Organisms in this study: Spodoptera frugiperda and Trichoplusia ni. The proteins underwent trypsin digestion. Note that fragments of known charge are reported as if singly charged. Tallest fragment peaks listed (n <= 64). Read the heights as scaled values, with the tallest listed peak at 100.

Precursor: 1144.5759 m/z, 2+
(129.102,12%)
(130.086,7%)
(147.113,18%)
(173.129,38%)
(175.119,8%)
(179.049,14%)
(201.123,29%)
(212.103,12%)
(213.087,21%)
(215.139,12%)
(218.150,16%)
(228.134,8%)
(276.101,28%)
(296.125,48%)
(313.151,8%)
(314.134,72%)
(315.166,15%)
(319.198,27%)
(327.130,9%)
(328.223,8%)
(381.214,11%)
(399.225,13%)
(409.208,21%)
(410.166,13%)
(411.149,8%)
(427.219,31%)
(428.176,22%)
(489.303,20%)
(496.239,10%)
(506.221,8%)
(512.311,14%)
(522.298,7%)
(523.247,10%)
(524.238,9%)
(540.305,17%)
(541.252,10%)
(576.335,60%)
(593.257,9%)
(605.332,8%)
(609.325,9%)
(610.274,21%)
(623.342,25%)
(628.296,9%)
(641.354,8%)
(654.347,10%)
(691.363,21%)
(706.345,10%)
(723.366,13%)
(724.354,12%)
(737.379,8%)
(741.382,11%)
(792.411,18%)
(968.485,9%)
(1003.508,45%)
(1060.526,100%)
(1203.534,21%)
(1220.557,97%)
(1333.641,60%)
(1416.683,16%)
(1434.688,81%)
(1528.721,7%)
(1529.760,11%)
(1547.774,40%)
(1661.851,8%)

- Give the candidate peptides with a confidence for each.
  SLNPDTLLTLC[Carbamidomethyl]GPNTDSGLTAK (0.99)

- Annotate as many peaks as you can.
  y1-H2O 129.102, y1-NH3 130.086, y1 147.113, a2 173.129, b2 201.123, int(NP) 212.103, int(PD) 213.087, int(TL) 215.139, y2 218.150, int(LN) 228.134, int(PDT-H2O) 296.125, int(PNT) 313.151, int(PDT) 314.134, b3 315.166, y3 319.198, int(NPD) 327.130, int(TLL) 328.223, int(PDTL) 427.219, int(NPDT) 428.176, y5 489.303, int(PDTLL) 540.305, y6 576.335, b6 628.296, int(PDTLLT) 641.354, y7 691.363, b7-H2O 723.366, b7-NH3 724.354, b7 741.382, y8 792.411, y10 1003.508, y11 1060.526, y12-NH3 1203.534, y12 1220.557, y13 1333.641, y14-H2O 1416.683, y14 1434.688, y15-H2O 1529.760, y15 1547.774

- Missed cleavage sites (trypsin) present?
  Missed cleavages: none.